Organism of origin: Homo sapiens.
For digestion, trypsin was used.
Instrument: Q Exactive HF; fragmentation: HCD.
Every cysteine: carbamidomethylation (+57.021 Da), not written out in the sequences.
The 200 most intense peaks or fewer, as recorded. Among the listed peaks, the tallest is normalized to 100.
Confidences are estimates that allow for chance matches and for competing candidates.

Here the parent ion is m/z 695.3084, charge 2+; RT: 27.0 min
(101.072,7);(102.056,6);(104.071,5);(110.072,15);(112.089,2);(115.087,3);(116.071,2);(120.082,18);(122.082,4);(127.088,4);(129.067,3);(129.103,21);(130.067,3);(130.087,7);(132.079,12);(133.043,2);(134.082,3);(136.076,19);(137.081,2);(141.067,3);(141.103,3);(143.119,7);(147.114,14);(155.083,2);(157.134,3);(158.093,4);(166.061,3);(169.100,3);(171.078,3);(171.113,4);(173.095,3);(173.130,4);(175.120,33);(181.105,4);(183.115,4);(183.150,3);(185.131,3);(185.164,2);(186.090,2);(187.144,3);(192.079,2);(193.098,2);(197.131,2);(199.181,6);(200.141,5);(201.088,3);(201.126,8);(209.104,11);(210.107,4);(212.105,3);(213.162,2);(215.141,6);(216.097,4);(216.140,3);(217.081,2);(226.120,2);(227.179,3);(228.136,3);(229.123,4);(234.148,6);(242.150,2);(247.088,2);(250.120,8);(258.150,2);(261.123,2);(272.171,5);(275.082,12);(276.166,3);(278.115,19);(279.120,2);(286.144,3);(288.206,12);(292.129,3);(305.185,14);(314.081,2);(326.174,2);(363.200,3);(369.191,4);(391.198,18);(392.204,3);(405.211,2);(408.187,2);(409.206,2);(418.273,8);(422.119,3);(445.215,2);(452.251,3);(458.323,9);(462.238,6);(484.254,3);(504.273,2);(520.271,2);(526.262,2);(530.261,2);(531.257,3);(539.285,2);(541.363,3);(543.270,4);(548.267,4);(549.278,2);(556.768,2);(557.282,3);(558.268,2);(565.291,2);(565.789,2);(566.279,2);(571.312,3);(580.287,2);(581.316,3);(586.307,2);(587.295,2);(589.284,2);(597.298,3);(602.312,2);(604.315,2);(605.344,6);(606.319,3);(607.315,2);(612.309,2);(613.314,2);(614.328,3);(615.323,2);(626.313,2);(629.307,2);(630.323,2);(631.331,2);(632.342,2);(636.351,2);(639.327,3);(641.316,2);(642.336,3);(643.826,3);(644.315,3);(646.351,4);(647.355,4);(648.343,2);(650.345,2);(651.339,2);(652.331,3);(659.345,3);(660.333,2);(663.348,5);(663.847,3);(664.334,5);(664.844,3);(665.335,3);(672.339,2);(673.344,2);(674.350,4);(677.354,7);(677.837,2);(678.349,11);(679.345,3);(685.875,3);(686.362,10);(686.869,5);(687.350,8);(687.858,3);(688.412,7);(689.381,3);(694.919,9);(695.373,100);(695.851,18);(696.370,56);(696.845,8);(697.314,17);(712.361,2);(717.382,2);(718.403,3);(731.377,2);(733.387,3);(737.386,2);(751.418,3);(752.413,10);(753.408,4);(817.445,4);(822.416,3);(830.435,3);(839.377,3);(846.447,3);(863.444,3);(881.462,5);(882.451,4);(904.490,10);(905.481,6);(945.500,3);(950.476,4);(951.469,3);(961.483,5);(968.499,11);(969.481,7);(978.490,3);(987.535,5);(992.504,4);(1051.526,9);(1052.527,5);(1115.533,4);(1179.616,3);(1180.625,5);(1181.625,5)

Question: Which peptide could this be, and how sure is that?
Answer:
#1 NCM(+15.99)SEFM(+15.99)GLIR - secure

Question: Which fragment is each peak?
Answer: 102.056 is immonium E, 112.089 is immonium R-NH3, 120.082 is immonium F, 133.043 is immonium C(cam), 158.093 is y1-NH3, 175.120 is y1, 247.088 is a2, 275.082 is b2, 288.206 is y2, 422.119 is b3, 558.268 is y9++, 605.344 is y5, 752.413 is y6, 863.444 is y7-H2O, 881.462 is y7, 904.490 is y8-CH4SO, 950.476 is y8-H2O, 968.499 is y8, 1051.526 is y9-CH4SO, 1052.527 is y9-CH4SO iso1, 1115.533 is y9

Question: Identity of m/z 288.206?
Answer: The m/z 288.206 peak is y2, meaning the last 2 residues (IR), charge 1+.

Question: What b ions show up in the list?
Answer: b2 and b3.

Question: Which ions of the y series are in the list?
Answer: y1, y2, y5, y6, y7, y8 and y9.